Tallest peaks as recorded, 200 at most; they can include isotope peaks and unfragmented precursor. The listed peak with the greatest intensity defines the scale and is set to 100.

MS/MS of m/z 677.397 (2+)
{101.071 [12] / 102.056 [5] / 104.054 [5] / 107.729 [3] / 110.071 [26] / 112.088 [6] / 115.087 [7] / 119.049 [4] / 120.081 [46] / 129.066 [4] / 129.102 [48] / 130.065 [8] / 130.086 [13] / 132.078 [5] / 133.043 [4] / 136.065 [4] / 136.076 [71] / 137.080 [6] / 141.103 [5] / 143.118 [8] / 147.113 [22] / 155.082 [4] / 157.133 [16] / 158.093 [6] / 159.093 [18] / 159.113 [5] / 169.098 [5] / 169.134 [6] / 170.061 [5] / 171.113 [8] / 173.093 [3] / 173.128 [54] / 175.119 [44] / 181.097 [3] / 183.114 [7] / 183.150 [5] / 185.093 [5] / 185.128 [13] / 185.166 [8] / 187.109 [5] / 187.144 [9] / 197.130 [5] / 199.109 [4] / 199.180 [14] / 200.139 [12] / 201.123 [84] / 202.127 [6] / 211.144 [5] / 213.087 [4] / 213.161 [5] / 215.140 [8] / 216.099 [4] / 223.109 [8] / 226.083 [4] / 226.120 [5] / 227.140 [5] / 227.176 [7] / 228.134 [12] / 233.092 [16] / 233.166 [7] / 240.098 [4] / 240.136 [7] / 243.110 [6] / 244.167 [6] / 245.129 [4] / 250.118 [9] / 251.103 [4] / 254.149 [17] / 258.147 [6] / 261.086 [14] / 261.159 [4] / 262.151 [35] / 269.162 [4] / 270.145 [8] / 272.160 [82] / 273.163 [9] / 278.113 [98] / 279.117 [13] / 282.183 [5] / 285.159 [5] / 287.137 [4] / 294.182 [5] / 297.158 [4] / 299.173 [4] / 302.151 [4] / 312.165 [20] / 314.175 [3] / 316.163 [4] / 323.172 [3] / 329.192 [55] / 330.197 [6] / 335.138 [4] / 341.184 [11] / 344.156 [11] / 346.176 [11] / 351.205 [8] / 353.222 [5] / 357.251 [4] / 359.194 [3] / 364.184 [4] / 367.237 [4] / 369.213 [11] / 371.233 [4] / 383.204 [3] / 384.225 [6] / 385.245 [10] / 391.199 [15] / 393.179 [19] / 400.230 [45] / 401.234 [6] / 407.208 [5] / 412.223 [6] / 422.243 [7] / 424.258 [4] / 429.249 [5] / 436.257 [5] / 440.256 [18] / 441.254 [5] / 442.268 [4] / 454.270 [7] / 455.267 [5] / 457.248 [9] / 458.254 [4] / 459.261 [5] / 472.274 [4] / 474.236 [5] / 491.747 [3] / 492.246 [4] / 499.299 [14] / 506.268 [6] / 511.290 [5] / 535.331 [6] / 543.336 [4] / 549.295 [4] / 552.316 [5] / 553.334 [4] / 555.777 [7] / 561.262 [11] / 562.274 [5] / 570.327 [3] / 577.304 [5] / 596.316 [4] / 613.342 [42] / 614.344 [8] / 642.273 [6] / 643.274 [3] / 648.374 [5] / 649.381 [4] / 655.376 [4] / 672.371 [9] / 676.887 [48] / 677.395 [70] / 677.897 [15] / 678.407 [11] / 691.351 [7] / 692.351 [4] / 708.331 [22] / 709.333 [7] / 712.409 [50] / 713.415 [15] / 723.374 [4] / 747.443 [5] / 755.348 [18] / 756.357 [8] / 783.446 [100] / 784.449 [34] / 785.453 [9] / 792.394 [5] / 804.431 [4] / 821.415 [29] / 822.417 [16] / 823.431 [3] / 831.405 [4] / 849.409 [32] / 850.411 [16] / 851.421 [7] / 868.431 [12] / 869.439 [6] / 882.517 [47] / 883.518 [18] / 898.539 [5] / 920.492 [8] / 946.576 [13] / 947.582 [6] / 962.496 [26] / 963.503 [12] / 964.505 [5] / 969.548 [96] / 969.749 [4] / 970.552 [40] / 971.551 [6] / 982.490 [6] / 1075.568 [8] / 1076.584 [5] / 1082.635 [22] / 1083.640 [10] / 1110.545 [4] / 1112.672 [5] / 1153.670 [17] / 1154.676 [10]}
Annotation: y1 at 175.119, y3 at 329.192, y4 at 400.230, y5 at 499.299, y6 at 613.342, y7 at 712.409, y8 at 783.446, y9 at 882.517, y10 at 969.548, y11 at 1082.635, y12 at 1153.670, b2 at 201.123, b3 at 272.160, b4 at 385.245, b5 at 472.274, y1-NH3 at 158.093, y3-NH3 at 312.165, y4-NH3 at 383.204, y6-NH3 at 596.316, b2-H2O at 183.114, b3-H2O at 254.149, b4-H2O at 367.237, b5-H2O at 454.270, b6-H2O at 553.334, a2 at 173.128, a3 at 244.167, a4 at 357.251, parent++ at 677.395, int(AP-CO) at 141.103, int(VA-CO) at 143.118, int(PG) at 155.082, int(LA-CO) at 157.133, int(SV-CO) at 159.113, int(AP) at 169.098, int(VA) at 171.113, int(LA) at 185.128, int(SV) at 187.109, int(APG) at 226.120, int(SVA-H2O) at 240.136, int(SVA) at 258.147, int(VAVN) at 384.225, imm(R-NH3) at 112.088, b2 13C at 202.127, b3 13C at 273.163, y3 13C at 330.197, y4 13C at 401.234, y6 13C at 614.344, parent++ 13C at 677.897, y7 13C at 713.415, y8 13C at 784.449, y8 13C2 at 785.453, y9 13C at 883.518, y10 13C at 970.552, y10 13C2 at 971.551, y11 13C at 1083.640, y12 13C at 1154.676
Candidate: SLALSVAVNVAPGR (99%)
Formula: C59H104N18O18; Explained intensity: 47%; Taxon: Homo sapiens; Neutral mass: 1352.779 Da; Residues whose order the peaks leave open: S1-L2, P12-G13

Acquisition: This one is from Homo sapiens. Conditions of this sample: strain: VCaP; material: prostate cancer cell line. Proteins were subjected to digestion with trypsin. The spectra come from Q Exactive Plus, and fragmentation was by HCD.